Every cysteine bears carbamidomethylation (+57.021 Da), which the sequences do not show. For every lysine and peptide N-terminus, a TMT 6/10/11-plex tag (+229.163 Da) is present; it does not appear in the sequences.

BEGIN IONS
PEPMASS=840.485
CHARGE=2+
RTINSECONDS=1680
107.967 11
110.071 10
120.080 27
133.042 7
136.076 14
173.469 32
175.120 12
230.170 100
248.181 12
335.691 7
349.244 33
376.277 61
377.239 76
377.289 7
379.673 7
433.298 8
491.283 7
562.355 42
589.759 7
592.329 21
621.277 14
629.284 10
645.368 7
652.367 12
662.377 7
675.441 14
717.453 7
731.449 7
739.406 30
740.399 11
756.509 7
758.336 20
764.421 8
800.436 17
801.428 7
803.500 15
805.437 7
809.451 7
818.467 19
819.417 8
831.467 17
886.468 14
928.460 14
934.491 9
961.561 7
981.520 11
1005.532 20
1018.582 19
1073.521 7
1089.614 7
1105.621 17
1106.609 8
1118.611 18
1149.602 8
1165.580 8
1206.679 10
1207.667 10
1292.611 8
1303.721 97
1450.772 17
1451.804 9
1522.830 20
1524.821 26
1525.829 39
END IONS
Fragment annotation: tag ion 230.17, y11 1303.72, b1 377.24, y1 376.28, y2 562.36, a1 349.24, Imm-F 120.08, b9 1005.53, y8 1018.58, b10 1118.61, precursor-H2O^2 831.47, y9 1105.62, y5 803.50, y3 675.44, y11^2 652.37, y10 1206.68, b8 934.49, b4 662.38, y7 961.56
Proposed peptide: FPTSGGTGAIWK
Probability correct: 0.99
Modifications: only the fixed ones; Elemental formula: C73[13C]8H124N16[15N]2O20; Monoisotopic mass: 1678.9448 Da; Share of listed intensity explained: 52%; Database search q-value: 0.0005

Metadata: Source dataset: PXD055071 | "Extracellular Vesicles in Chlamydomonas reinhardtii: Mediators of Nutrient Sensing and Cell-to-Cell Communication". The sample derives from Chlamydomonas reinhardtii. Sample conditions: material: extracellular vesicles from culture medium. Digestion was done with trypsin. The fragmentation method was HCD, and the measurements were made on Orbitrap Fusion.